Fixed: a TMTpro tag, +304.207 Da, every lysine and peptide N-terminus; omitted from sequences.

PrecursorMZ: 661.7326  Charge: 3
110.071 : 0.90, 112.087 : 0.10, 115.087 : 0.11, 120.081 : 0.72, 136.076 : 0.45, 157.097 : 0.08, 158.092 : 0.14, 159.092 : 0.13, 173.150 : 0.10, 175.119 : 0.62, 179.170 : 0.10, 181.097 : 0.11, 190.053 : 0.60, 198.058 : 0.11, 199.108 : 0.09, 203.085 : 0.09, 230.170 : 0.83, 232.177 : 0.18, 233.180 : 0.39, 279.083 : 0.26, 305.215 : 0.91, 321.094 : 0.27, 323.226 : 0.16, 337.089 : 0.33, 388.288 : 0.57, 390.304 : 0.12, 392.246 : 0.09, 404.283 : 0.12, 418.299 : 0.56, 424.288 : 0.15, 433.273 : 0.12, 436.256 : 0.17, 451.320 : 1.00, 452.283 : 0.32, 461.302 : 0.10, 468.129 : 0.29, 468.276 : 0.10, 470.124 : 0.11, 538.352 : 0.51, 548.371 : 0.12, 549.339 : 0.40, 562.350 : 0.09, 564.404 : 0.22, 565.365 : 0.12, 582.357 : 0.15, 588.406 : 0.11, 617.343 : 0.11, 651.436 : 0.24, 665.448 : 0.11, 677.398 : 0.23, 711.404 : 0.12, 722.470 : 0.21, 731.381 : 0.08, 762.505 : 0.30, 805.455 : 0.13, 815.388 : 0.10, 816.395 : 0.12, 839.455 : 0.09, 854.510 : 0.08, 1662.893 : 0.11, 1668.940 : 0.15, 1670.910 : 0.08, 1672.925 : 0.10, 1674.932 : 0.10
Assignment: FIKFQEMK
Estimated confidence: 0.99
Mods: only the fixed ones
Precursor mass error: -4.3 ppm
Intensity explained: 23%
Bonds covered: 6 of 7
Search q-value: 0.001
Species: Homo sapiens
Precursor neutral mass: 1982.176 Da
Fragment ions:
451.320 y1
582.357 y2
711.404 y3
839.455 y4
452.283 b1
565.365 b2
424.288 a1
120.081 F immonium
305.215 intact tag

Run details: The material is from Homo sapiens. Experimental condition: strain: LNCaP; material: nuclear lysate. Cleavage enzyme: trypsin. Instrument: Orbitrap Exploris 480 (fragmentation by HCD).